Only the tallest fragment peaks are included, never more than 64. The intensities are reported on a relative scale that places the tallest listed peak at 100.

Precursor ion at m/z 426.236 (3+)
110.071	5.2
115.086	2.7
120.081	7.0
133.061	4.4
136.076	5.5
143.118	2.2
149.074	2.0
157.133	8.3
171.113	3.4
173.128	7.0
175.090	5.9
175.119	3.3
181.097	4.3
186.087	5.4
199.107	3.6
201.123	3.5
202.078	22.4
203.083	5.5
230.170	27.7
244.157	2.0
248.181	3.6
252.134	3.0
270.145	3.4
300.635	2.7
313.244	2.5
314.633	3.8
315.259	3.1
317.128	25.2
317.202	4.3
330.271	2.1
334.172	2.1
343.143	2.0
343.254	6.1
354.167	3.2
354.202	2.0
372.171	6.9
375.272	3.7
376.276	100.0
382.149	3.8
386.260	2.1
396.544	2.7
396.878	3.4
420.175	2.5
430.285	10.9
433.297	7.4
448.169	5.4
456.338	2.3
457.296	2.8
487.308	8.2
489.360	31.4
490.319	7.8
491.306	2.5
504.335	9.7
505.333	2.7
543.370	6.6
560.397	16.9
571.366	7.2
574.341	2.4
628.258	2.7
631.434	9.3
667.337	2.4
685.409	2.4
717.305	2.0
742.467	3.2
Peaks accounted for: y1 376.276, y2 489.360, y3 560.397, y4 631.434, b2 203.083, b3 317.128, b4 448.169, b7 717.305, y3-NH3 543.370, b6-H2O 628.258, a2 175.090, a4 420.175, int. PT-CO 171.113, int. PT-H2O 181.097, int. AN 186.087, int. PT 199.107, int. PTA-H2O 252.134, int. PTA 270.145, int. NMP 343.143, tag ion 230.170
Ranked matches:
#1 MANMPTAAIK[TMT6plex] (0.99)
Modifications: a TMT 6/10/11-plex tag on K10 | Calculated mass: 1275.6882 Da | Bonds covered: 7 of 9 | Observed mass: 1275.686 Da | Stretches of unproven order: M1-A2, P5-T6

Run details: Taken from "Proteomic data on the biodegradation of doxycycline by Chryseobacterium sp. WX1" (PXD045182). The sample under study is from Chryseobacterium sp. P567. Conditions of this sample: strain: WX1; material: cells; time: 24 h; medium: doxycycline degradation medium. Proteins were cut into peptides with trypsin. Mass spectrometer Orbitrap Exploris 480, fragmentation HCD.